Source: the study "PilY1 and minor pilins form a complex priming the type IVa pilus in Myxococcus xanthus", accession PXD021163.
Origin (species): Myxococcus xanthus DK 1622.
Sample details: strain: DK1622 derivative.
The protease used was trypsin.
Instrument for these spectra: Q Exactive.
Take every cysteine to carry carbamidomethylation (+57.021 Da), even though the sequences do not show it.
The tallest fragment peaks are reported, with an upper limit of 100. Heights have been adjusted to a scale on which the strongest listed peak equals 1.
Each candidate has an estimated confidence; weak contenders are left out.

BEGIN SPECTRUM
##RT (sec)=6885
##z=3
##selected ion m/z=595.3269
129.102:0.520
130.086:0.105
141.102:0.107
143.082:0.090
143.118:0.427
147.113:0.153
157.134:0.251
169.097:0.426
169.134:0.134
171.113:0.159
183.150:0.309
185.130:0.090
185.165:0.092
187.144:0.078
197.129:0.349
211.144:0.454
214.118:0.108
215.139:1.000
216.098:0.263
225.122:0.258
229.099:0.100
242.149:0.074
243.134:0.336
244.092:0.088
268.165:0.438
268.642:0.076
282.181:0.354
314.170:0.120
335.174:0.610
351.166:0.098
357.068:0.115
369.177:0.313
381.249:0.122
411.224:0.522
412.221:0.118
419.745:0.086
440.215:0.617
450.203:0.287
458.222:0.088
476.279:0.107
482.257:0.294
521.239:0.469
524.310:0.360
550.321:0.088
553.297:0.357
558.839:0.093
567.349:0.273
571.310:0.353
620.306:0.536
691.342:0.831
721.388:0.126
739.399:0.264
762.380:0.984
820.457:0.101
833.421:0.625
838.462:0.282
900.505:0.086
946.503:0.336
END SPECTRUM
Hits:
1) ELSGALPAVLAAAVADGMK	99%
Mods: none
Formula: C78H134N20O25S
Bond coverage: 13 of 18
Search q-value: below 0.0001
Protein's organism: Myxococcus xanthus
Peak annotations: 129.102: y1-18, 130.086: y1-17, 141.102: internal PA-28, 143.082: internal AA, 143.118: internal AV-28, 147.113: y1, 157.134: internal AL-28, 169.097: internal PA, 171.113: internal AV, 183.150: internal LP-28, 185.130: internal AL, 211.144: internal LP, 214.118: internal AAA, 215.139: a2, 216.098: internal SGA, 225.122: b2-18, 242.149: internal GAL, 243.134: b2, 244.092: internal ADG, 268.165: internal PAV, 282.181: internal ALP, 335.174: y3, 369.177: b4-18, 381.249: internal LPAV, 440.215: b5-18, 450.203: y4, 458.222: b5, 521.239: y5, 553.297: b6-18, 571.310: b6, 620.306: y6, 691.342: y7, 721.388: b8-18, 739.399: b8, 762.380: y8, 820.457: b9-18, 833.421: y9, 838.462: b9, 946.503: y10